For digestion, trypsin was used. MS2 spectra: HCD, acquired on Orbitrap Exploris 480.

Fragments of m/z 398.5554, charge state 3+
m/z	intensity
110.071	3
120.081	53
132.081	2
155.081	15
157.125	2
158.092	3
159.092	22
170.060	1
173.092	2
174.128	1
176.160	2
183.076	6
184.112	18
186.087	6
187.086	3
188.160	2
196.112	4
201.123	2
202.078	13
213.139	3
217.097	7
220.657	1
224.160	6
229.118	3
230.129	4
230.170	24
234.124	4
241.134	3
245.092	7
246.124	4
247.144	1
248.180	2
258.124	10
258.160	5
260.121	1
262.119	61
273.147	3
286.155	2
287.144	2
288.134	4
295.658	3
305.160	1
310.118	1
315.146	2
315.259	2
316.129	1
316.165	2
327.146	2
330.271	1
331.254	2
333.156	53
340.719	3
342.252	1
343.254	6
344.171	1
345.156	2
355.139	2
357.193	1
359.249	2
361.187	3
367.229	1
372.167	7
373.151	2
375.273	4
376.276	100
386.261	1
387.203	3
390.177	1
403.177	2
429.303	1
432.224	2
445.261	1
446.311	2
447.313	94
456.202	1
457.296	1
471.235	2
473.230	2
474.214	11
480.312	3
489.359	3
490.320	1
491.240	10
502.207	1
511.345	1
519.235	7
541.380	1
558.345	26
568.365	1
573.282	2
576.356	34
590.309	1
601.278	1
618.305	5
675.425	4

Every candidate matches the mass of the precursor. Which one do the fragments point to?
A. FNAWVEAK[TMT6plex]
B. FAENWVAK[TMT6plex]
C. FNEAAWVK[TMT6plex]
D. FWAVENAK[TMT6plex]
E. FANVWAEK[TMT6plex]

Pick A, FNAWVEAK[TMT6plex].

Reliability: confident, 99%
Labelled peaks: 376.28 -> y1 +K[TMT6plex], 447.31 -> y2 +A, 224.16 -> y2++, 576.36 -> y3 +E, 675.43 -> y4 +V, 262.12 -> b2 +FN, 333.16 -> b3 +A, 519.24 -> b4 +W, 618.31 -> b5 +V, 359.25 -> y1-NH3, 429.30 -> y2-H2O, 558.35 -> y3-H2O, 245.09 -> b2-NH3, 315.15 -> b3-H2O, 316.13 -> b3-NH3, 502.21 -> b4-NH3, 601.28 -> b5-NH3, 234.12 -> a2, 305.16 -> a3, 491.24 -> a4, 590.31 -> a5, 158.09 -> int(NA-CO), 186.09 -> int(NA), 201.12 -> int(VE-CO), 229.12 -> int(VE), 230.13 -> int(AW-CO), 258.12 -> int(AW), 258.16 -> int(WV-CO), 286.16 -> int(WV), 357.19 -> int(AWV), 372.17 -> int(NAW), 471.24 -> int(NAWV), 120.08 -> immonium F, 159.09 -> immonium W, 230.17 -> cleaved tag